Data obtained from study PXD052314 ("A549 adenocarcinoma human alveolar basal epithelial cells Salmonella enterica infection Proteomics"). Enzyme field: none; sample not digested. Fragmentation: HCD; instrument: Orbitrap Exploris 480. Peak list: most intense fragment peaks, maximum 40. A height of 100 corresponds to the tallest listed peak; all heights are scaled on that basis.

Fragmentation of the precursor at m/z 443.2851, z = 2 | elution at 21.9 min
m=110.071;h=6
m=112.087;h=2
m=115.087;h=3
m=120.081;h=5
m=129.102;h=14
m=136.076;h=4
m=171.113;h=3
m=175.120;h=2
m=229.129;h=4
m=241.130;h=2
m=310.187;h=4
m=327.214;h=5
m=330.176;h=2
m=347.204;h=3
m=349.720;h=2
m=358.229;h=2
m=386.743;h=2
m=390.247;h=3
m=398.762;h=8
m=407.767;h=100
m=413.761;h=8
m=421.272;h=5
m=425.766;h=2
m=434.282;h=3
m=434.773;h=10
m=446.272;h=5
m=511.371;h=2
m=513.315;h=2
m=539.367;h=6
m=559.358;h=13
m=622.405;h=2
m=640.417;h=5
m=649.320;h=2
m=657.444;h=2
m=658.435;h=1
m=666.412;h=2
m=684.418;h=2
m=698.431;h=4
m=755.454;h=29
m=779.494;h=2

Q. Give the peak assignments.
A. {"347.204": "y3 +TRA", "446.272": "y4 +V", "559.358": "y5 +L", "358.229": "y6++ +R", "386.743": "y7++ +G", "171.113": "b2 +IG", "327.214": "b3 +R", "539.367": "b5 +LV", "640.417": "b6 +T", "398.762": "b7++ +R", "229.129": "y2-NH3", "330.176": "y3-NH3", "698.431": "y6-NH3", "349.720": "y6-NH3++", "755.454": "y7-NH3", "310.187": "b3-NH3", "622.405": "b6-H2O", "779.494": "b7-NH3", "390.247": "b7-NH3++", "511.371": "a5", "434.282": "precursor-H2O++", "434.773": "precursor-NH3++", "112.087": "imm. R-NH3"}

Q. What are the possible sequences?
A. IGRLVTRA
Confidence: secure

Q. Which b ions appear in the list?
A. b2, b3, b5, b6 and b7.

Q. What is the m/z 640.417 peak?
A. m/z: 640.417 | Ion: b6 | Description: the first 6 residues (IGRLVT), charge 1+

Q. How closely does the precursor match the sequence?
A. Against the calculated m/z of 443.2851, the error is +0.1 ppm.